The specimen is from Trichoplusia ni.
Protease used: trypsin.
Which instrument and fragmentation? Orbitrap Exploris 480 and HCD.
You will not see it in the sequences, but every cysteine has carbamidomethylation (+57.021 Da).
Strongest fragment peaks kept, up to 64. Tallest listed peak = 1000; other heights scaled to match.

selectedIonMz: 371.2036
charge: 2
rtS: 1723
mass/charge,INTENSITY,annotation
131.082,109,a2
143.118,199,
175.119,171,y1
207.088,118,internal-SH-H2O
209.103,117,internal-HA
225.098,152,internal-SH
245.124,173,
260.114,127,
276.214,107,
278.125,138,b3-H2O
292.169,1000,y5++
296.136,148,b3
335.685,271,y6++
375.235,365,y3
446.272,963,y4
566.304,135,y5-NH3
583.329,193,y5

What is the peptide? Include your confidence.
{"ASHASLR": 0.99}